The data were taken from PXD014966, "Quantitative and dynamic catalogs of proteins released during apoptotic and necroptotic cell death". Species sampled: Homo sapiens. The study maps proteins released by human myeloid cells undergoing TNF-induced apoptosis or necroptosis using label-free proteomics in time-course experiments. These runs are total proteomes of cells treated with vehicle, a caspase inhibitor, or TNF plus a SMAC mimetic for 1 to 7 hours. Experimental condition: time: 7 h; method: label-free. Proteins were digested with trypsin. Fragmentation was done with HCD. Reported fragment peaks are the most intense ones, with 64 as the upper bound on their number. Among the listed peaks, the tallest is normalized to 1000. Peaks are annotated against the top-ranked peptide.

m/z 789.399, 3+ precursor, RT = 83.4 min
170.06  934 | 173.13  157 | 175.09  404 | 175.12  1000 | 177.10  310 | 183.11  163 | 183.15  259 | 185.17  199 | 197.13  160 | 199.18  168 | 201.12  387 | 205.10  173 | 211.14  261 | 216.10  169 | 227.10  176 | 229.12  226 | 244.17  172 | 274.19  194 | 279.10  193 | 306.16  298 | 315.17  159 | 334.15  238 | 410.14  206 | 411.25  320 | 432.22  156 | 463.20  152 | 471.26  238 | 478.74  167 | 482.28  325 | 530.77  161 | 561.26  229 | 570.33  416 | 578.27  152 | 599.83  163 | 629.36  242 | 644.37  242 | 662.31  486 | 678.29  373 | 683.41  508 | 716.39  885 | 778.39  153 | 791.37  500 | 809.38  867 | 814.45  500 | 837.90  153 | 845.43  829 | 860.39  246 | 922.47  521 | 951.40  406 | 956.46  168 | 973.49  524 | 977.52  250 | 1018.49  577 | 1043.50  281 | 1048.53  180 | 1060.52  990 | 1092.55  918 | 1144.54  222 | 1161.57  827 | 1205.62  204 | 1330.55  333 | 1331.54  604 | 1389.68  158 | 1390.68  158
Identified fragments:
175.12 → y1 +R
274.19 → y2 +V
411.25 → y3 +H
482.28 → y4 +A
629.36 → y5 +F
716.39 → y6 +S
845.43 → y7 +E
973.49 → y8 +Q
1060.52 → y9 +S
530.77 → y9++
1161.57 → y10 +T
1389.68 → y12 +DI
315.17 → b3 +KAD
471.26 → b5 +GV
570.33 → b6 +V
683.41 → b7 +L
814.45 → b8 +M
977.52 → b9 +Y
1092.55 → b10 +D
1205.62 → b11 +I
956.46 → y8-NH3
478.74 → y8-NH3++
1043.50 → y9-NH3
1144.54 → y10-NH3
183.11 → b2-NH3
201.12 → int(DI-CO)
216.10 → int(SQ)
229.12 → int(DI)
279.10 → int(YD)
410.14 → int(MYD)
1390.68 → y12 isotope
First choice: KADGVVLMYDITSQESFAHVR (99%)
Mods: none
Elemental formula: C104H164N28O33S
Matched intensity: 54%
Protein: Ras-related protein Rab-44 (RAB44, Q7Z6P3)
Location: 905-925
Order taken from the database: K1-D3, G4-V5
Probably co-isolated: RYDQDLC[Carbamidomethyl]YTDILFTEQER/3 at m/z 789.03, with y3 432.22, y4 561.26, y5 662.31, b5 678.29, b6 791.37, y6 809.38, y7 922.47, b7 951.40, b10 1330.55